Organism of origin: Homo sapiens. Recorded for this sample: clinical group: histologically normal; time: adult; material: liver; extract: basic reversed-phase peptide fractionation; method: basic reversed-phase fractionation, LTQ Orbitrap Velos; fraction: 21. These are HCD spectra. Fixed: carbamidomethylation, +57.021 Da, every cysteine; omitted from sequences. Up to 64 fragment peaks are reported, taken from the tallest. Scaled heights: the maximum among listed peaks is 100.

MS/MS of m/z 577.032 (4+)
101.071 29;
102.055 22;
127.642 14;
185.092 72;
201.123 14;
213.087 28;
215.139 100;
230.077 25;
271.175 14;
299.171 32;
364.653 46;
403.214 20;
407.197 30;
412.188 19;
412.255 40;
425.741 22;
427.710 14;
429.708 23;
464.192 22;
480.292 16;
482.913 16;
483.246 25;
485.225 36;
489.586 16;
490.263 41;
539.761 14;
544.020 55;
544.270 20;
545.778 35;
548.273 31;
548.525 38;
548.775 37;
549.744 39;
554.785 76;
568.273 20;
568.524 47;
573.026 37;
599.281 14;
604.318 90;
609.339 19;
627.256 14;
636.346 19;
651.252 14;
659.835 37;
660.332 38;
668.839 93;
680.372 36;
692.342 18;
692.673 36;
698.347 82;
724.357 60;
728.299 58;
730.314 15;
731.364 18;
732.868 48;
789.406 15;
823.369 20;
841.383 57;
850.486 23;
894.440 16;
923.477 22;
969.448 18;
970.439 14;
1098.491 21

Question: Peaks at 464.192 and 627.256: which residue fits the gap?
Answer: Spacing 163.064 -> tyrosine (Y), residue mass 163.063.

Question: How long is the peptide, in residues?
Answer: Residue count: 21.

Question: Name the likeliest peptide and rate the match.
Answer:
1) DPGGHYTLQEVEEGLAQ(deam)HKPV [99%]

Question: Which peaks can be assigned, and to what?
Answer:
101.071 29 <Q immonium>;
102.055 22 <E immonium>;
127.642 14 <unknown>;
185.092 72 <a2>;
201.123 14 <unknown>;
213.087 28 <b2>;
215.139 100 <y2>;
230.077 25 <unknown>;
271.175 14 <unknown>;
299.171 32 <unknown>;
364.653 46 <b7 2+>;
403.214 20 <y11 3+>;
407.197 30 <unknown>;
412.188 19 <b8-H2O 2+>;
412.255 40 <unknown>;
425.741 22 <y8 2+>;
427.710 14 <unknown>;
429.708 23 <unknown>;
464.192 22 <b5>;
480.292 16 <y4>;
482.913 16 <unknown>;
483.246 25 <unknown>;
485.225 36 <b9 2+>;
489.586 16 <unknown>;
490.263 41 <y9 2+>;
539.761 14 <unknown>;
544.020 55 <unknown>;
544.270 20 <unknown>;
545.778 35 <y10-H2O 2+>;
548.273 31 <y20 4+>;
548.525 38 <y20 4+ isotope>;
548.775 37 <y20 4+ 2nd isotope>;
549.744 39 <b10 2+>;
554.785 76 <y10 2+>;
568.273 20 <unknown>;
568.524 47 <unknown>;
573.026 37 <unknown>;
599.281 14 <b11 2+>;
604.318 90 <y11 2+>;
609.339 19 <y5>;
627.256 14 <b6>;
636.346 19 <unknown>;
651.252 14 <unknown>;
659.835 37 <y12-H2O 2+>;
660.332 38 <y17 3+>;
668.839 93 <y12 2+>;
680.372 36 <y6>;
692.342 18 <unknown>;
692.673 36 <unknown>;
698.347 82 <y19 3+>;
724.357 60 <y13-NH3 2+>;
728.299 58 <b7>;
730.314 15 <unknown>;
731.364 18 <unknown>;
732.868 48 <y13 2+>;
789.406 15 <y14 2+>;
823.369 20 <b8-H2O>;
841.383 57 <b8>;
850.486 23 <y8>;
894.440 16 <unknown>;
923.477 22 <unknown>;
969.448 18 <b9>;
970.439 14 <unknown>;
1098.491 21 <b10>